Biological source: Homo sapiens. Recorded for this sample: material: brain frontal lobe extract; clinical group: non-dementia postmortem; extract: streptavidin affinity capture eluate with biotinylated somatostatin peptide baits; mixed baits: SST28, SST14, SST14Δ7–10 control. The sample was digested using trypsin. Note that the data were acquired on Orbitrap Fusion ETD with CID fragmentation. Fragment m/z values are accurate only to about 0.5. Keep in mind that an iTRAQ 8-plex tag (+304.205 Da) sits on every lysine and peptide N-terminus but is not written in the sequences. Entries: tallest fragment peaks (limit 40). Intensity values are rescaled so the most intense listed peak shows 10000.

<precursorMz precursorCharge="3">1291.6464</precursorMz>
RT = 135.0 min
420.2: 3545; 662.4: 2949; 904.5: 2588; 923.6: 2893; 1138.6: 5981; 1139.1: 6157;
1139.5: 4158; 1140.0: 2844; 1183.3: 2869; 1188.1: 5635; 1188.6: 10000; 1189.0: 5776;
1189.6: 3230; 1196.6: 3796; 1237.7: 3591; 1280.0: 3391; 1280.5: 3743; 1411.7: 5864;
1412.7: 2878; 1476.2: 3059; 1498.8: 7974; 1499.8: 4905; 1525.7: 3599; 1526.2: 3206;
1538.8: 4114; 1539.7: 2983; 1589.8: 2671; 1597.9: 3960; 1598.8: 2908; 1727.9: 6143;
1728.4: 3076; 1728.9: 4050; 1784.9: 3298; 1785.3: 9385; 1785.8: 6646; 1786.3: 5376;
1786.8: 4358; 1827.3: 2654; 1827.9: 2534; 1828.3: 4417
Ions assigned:
ion	m/z
y_6	923.6
y_9	1237.7
y_11	1411.7
y_12	1498.8
y_13	1597.9
b_1	420.2
b_3	662.4
b_5	904.5
b_7	1196.6
b_10	1538.8
b_16++	1138.6
b_17++	1188.6
y_11 isotope	1412.7
y_12 isotope	1499.8
b_10 isotope	1539.7
y_13 isotope	1598.8
Best candidate: DIENQYETQITQIEHEVSSSGQEVQSSAK
Estimated probability: 90%
Other possibilities: none found
Mods: only the fixed ones
Formula: C149[13C]14H262N44[15N]2O62
Calculated monoisotopic mass: 3871.9173 Da
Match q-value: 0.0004
Protein match: Keratin, type I cytoskeletal 9 (KRT9, P35527)
Protein positions: 340-368
Protein's organism: Homo sapiens
Observed mass: 3871.917 Da
Order taken from the database: I2-E3, N4-Q5, Y6-E7, T8-I10, T11-E16, G21-E23, V24-K29